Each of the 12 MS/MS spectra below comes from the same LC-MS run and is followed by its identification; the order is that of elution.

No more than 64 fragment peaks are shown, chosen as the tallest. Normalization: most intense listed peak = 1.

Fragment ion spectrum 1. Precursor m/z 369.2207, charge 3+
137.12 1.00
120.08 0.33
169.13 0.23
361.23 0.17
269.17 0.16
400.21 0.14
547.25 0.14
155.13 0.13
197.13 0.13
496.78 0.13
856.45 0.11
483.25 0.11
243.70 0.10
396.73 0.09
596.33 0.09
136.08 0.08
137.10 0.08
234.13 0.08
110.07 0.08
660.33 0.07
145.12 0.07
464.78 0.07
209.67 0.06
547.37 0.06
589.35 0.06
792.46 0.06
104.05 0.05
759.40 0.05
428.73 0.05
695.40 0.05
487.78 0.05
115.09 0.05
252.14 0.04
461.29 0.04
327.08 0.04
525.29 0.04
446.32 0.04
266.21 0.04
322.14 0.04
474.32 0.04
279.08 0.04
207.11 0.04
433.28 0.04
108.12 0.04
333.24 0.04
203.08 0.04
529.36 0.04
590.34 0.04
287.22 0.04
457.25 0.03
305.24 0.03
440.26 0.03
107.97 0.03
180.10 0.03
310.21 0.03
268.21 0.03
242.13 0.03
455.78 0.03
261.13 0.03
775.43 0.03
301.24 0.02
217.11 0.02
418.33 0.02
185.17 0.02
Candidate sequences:
#1 IK[+8.0142]PVLM[+15.9949]MNK[+8.0142] (98%)
PTMs: a heavy SILAC label on K2, oxidation on M6 and a heavy SILAC label on K9
Formula: C36[13C]12H88N8[15N]4O12S2
Precursor mass error: +2.9 ppm
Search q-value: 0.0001
Fragment ions: imm. M at 104.05 | y1-H2O+ at 137.12 | y1+ at 155.13 | y2-NH3+ at 252.14 | y2+ at 269.17 | internal PVL at 310.21 | internal K[+8.0142]PV at 333.24 | y7-CH4SO++ at 396.73 | y3+ at 400.21 | a4+ at 418.33 | y7++ at 428.73 | b4+ at 446.32 | internal PVLM[+15.9949] at 457.25 | y8-CH4SO++ at 464.78 | y4-CH4SO+ at 483.25 | y8++ at 496.78 | y4+ at 547.25 | y5-CH4SO+ at 596.33 | y5+ at 660.33 | y6-CH4SO+ at 695.40 | y6+ at 759.40 | y7-CH4SO+ at 792.46 | y7+ at 856.45

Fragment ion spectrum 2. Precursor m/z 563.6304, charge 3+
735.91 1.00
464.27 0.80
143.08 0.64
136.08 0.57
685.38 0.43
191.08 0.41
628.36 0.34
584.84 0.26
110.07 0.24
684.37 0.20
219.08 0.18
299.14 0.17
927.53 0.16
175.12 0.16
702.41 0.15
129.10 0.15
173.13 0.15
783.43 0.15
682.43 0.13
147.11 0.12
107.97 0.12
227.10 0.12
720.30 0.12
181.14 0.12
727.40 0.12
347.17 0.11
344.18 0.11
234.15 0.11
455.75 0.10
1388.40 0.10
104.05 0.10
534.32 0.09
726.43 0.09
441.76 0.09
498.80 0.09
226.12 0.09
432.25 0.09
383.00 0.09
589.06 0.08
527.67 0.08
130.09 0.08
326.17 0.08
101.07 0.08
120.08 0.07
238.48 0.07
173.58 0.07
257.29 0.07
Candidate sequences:
#1 SMTNSTAASRPPVTLR (99%)
PTMs: none
Formula: C69H121N23O24S
Precursor mass error: +1.1 ppm
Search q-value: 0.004
Peptide ends: one end was not made by the enzyme
Fragment ions: imm. M at 104.05 | y1+ at 175.12 | a2+ at 191.08 | b2+ at 219.08 | y9++ at 498.80 | y10++ at 534.32 | y11++ at 584.84 | y12++ at 628.36 | y6+ at 682.43 | y13++ at 685.38 | y14-NH3++ at 727.40 | y14++ at 735.91

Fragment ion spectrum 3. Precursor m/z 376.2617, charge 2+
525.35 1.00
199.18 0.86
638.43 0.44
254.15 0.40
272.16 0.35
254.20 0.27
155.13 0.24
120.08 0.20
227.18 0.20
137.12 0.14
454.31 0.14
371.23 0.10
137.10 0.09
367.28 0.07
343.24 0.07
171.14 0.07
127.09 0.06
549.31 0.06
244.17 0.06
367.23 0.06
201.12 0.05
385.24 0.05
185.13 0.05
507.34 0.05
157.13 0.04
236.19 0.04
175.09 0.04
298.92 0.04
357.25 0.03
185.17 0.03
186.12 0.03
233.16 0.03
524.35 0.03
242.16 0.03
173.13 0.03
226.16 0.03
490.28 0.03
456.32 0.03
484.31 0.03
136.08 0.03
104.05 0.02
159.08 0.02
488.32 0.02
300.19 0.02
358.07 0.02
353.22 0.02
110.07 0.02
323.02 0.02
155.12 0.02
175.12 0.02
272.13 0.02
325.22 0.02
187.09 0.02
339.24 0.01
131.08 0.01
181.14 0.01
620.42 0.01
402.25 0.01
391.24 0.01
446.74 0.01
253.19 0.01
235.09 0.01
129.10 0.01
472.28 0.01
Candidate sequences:
#1 LLASLVK[+8.0142] (99%)
PTMs: a heavy SILAC label on K7
Formula: C29[13C]6H66N6[15N]2O9
Precursor mass error: -0.8 ppm
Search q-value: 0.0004
Fragment ions: internal AS-CO at 131.08 | y1-H2O+ at 137.12 | y1+ at 155.13 | internal LA-CO at 157.13 | internal AS at 159.08 | internal SL-CO at 173.13 | internal LA at 185.13 | a2+ at 199.18 | internal SL at 201.12 | b2+ at 227.18 | y2-H2O+ at 236.19 | internal LAS-H2O at 254.15 | y2+ at 254.20 | internal LAS at 272.16 | internal SLV at 300.19 | a4+ at 357.25 | b4-H2O+ at 367.23 | y3+ at 367.28 | internal ASLV at 371.23 | b4+ at 385.24 | y4+ at 454.31 | y5-H2O+ at 507.34 | y5+ at 525.35 | y6-H2O+ at 620.42 | y6+ at 638.43

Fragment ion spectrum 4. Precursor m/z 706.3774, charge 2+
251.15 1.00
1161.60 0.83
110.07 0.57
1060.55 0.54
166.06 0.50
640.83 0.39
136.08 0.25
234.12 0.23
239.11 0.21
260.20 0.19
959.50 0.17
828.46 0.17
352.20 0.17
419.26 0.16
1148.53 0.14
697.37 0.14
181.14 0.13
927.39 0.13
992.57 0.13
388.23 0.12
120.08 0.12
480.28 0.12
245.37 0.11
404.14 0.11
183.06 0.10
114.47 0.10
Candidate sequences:
#1 IHTTMSGYQVLR[+6.0201] (90%)
PTMs: a heavy SILAC label on R12
Formula: C55[13C]6H100N18O18S
Precursor mass error: +1.2 ppm
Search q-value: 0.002
Fragment ions: imm. H at 110.07 | imm. Y at 136.08 | y1+ at 181.14 | internal HT at 239.11 | b2+ at 251.15 | b3+ at 352.20 | y11-H2O++ at 640.83 | prec-H2O++ at 697.37 | y7+ at 828.46 | y8+ at 959.50 | y9+ at 1060.55 | y10+ at 1161.60

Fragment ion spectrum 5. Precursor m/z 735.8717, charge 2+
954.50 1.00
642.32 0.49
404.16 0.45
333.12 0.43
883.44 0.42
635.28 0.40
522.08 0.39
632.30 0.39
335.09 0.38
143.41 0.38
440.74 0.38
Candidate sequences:
#1 MSNALAIQVDSEGK[+8.0142] (85%)
PTMs: a heavy SILAC label on K14
Formula: C54[13C]6H103N15[15N]2O23S
Precursor mass error: +0.9 ppm
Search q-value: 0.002
Fragment ions: b3+ at 333.12 | b4+ at 404.16 | y6+ at 642.32 | y9+ at 954.50

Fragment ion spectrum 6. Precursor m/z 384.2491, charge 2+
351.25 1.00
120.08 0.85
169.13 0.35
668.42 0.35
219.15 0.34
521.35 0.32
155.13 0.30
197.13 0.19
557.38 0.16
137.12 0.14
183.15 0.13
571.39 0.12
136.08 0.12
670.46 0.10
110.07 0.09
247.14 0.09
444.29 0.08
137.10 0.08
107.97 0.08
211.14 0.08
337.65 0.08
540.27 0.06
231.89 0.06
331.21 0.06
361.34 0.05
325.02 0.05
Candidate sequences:
#1 VFGIPVK[+8.0142] (98%)
PTMs: a heavy SILAC label on K7
Formula: C32[13C]6H62N6[15N]2O8
Precursor mass error: +0.5 ppm
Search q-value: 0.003
Fragment ions: imm. F at 120.08 | y1-H2O+ at 137.12 | y1+ at 155.13 | internal PV-CO at 169.13 | internal IP-CO at 183.15 | internal PV at 197.13 | internal IP at 211.14 | a2+ at 219.15 | b2+ at 247.14 | y3+ at 351.25 | y5+ at 521.35 | y6+ at 668.42

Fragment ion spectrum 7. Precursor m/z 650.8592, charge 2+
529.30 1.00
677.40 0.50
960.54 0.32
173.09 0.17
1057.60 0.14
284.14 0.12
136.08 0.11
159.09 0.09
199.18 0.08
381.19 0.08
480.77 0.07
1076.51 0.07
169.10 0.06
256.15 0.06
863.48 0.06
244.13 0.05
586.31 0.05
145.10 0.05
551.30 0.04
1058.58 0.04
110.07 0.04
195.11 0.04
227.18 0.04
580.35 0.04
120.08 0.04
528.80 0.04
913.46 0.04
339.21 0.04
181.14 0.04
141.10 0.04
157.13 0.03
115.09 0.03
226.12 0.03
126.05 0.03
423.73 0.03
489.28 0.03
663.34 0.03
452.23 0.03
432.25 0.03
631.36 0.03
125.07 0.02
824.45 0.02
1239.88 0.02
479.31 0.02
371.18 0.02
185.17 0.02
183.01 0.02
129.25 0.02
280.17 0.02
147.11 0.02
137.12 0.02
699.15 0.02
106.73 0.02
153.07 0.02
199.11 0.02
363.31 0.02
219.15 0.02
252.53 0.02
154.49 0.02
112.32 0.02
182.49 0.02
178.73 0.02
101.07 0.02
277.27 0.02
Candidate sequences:
#1 TAAPPWPGGVSVR[+6.0201] (99%)
PTMs: a heavy SILAC label on R13
Formula: C53[13C]6H91N17O16
Precursor mass error: +0.6 ppm
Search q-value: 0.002
Fragment ions: internal AP-CO at 141.10 | a2+ at 145.10 | imm. W at 159.09 | internal AP at 169.10 | b2+ at 173.09 | y1+ at 181.14 | internal PP at 195.11 | b3-H2O+ at 226.12 | b3+ at 244.13 | internal PW-CO at 256.15 | internal PW at 284.14 | y7++ at 339.21 | internal PPW at 381.19 | y8-NH3++ at 423.73 | y8++ at 432.25 | internal APPW at 452.23 | y9++ at 480.77 | y10++ at 529.30 | y6+ at 580.35 | y7+ at 677.40 | y8+ at 863.48 | y9+ at 960.54 | y10+ at 1057.60

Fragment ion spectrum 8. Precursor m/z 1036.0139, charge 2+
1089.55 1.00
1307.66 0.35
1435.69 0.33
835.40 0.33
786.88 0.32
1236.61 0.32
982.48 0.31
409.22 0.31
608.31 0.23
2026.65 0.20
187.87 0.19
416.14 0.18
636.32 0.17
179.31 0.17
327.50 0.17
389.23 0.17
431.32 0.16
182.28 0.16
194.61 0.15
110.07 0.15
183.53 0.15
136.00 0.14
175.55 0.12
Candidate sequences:
#1 GAVEAAHQAFPGWAGQSPGAR[+6.0201] (90%)
PTMs: a heavy SILAC label on R21
Formula: C85[13C]6H133N29O27
Precursor mass error: +0.3 ppm
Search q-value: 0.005
Fragment ions: imm. H at 110.07 | y4-NH3+ at 389.23 | a7+ at 608.31 | b7+ at 636.32 | y15++ at 786.88 | b9+ at 835.40 | b10+ at 982.48 | y11+ at 1089.55 | y12+ at 1236.61 | y13+ at 1307.66

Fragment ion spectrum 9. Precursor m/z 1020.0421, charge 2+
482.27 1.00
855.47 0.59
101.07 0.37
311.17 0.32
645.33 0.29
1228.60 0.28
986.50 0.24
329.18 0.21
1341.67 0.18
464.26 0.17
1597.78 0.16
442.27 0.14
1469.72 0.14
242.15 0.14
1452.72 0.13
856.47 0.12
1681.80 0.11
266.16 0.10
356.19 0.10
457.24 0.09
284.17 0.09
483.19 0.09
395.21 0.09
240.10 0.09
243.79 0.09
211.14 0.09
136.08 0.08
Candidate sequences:
#1 ISQIQQLNQMPLYPTEK[+8.0142] (99%)
PTMs: a heavy SILAC label on K17
Formula: C84[13C]6H147N21[15N]2O28S
Precursor mass error: +2.3 ppm
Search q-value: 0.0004
Fragment ions: imm. Q at 101.07 | imm. Y at 136.08 | internal PL at 211.14 | internal QI at 242.15 | y2-H2O+ at 266.16 | y2+ at 284.17 | b3-H2O+ at 311.17 | b3+ at 329.18 | internal QLN at 356.19 | b4+ at 442.27 | internal SQIQ at 457.24 | y4-H2O+ at 464.26 | y4+ at 482.27 | y5+ at 645.33 | y7+ at 855.47 | y8+ at 986.50 | y10+ at 1228.60 | y12-NH3+ at 1452.72 | y13+ at 1597.78

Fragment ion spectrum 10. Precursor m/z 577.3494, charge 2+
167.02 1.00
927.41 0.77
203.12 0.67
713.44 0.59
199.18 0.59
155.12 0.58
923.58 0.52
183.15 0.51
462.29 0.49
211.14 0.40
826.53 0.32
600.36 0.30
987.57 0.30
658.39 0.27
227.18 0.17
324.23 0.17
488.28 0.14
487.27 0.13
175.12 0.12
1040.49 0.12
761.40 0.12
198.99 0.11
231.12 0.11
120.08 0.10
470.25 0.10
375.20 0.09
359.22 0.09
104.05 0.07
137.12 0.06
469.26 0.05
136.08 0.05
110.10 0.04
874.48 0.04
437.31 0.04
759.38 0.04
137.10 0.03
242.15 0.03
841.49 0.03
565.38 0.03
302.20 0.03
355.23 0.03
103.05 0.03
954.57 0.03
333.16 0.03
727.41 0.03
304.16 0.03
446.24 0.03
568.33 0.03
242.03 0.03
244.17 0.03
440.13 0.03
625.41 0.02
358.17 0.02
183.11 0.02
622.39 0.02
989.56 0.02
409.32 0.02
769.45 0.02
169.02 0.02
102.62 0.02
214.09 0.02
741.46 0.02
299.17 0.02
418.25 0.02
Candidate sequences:
#1 VMPLIIQGFK[+8.0142] (99%)
PTMs: a heavy SILAC label on K10
Formula: C49[13C]6H92N10[15N]2O12S
Precursor mass error: +1.9 ppm
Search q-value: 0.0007
Fragment ions: imm. M at 104.05 | imm. F at 120.08 | y1-H2O+ at 137.12 | a2+ at 203.12 | b2+ at 231.12 | internal IQG at 299.17 | y2+ at 302.20 | internal PLI at 324.23 | internal QGF at 333.16 | internal IIQ at 355.23 | y3+ at 359.22 | internal PLII at 437.31 | internal IQGF at 446.24 | y8++ at 462.29 | y4-H2O+ at 469.26 | y4-NH3+ at 470.25 | y4+ at 487.27 | internal PLIIQ at 565.38 | y5+ at 600.36 | internal PLIIQG at 622.39 | y6+ at 713.44 | y7+ at 826.53 | y8+ at 923.58

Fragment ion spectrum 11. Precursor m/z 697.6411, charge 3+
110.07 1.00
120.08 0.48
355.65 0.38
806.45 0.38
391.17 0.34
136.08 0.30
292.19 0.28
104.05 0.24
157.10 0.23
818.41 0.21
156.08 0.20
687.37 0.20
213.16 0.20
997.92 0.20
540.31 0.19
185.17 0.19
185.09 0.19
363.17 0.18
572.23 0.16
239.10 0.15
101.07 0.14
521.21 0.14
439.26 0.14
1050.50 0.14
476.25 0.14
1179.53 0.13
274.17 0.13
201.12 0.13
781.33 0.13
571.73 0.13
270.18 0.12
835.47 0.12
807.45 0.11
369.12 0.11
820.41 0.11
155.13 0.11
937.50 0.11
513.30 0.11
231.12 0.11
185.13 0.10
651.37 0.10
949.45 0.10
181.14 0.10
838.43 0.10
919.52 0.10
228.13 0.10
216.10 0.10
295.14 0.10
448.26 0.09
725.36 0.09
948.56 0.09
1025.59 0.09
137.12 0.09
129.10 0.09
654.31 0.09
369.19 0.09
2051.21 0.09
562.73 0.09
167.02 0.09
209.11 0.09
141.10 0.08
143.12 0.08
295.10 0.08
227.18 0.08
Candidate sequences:
#1 PSQMEHAMETMMFTFHK[+8.0142] (99%)
PTMs: a heavy SILAC label on K17
Formula: C84[13C]6H135N21[15N]2O26S4
Precursor mass error: +2.0 ppm
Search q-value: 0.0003
Fragment ions: imm. Q at 101.07 | imm. M at 104.05 | imm. H at 110.07 | imm. F at 120.08 | y1-H2O+ at 137.12 | y1+ at 155.13 | a2+ at 157.10 | b2+ at 185.09 | internal HA at 209.11 | internal SQ at 216.10 | y2-H2O+ at 274.17 | y2+ at 292.19 | b3-H2O+ at 295.14 | b6++ at 355.65 | b7++ at 391.17 | y3+ at 439.26 | b9++ at 521.21 | y4+ at 540.31 | b10-H2O++ at 562.73 | b10++ at 571.73 | b10++ M+1 at 572.23 | y5+ at 687.37 | b7+ at 781.33 | y6+ at 818.41 | y7+ at 949.45 | y8+ at 1050.50 | y9+ at 1179.53

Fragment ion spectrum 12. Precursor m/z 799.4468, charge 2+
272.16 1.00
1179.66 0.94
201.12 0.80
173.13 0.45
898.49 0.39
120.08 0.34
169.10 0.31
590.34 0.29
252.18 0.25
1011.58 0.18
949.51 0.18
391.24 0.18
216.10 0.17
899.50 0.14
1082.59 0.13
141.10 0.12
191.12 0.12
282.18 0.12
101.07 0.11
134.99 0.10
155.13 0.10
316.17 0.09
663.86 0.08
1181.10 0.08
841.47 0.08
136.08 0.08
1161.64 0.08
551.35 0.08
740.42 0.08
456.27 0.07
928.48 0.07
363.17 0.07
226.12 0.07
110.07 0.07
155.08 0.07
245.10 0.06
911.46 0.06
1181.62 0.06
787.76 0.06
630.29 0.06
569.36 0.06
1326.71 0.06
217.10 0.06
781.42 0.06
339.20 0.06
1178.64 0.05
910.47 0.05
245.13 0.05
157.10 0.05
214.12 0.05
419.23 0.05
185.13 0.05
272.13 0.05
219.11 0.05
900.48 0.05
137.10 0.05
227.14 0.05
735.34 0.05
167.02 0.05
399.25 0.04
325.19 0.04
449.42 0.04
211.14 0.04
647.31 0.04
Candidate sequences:
#1 SIAFPAIGTGNLGFPK[+8.0142] (99%)
PTMs: a heavy SILAC label on K16
Formula: C69[13C]6H116N16[15N]2O20
Precursor mass error: +2.2 ppm
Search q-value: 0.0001
Fragment ions: imm. F at 120.08 | internal PA-CO at 141.10 | y1+ at 155.13 | internal PA at 169.10 | a2+ at 173.13 | internal IA at 185.13 | internal AF-CO at 191.12 | b2+ at 201.12 | internal GTG at 216.10 | internal AF at 219.11 | internal FP at 245.13 | y2+ at 252.18 | b3+ at 272.16 | internal PAI at 282.18 | internal AFP at 316.17 | internal PAIG at 339.20 | a4+ at 391.24 | y3+ at 399.25 | b4+ at 419.23 | y4+ at 456.27 | y5+ at 569.36 | y12++ at 590.34 | y13++ at 663.86 | y7+ at 740.42 | y8+ at 841.47 | y9+ at 898.49 | y10+ at 1011.58 | y12+ at 1179.66 | b13-H2O+ at 1181.62

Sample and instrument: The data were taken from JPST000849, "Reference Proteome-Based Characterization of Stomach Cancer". The sample was taken from Homo sapiens. Protein digestion was performed with trypsin. The fragmentation method was HCD, and the measurements were made on Q Exactive.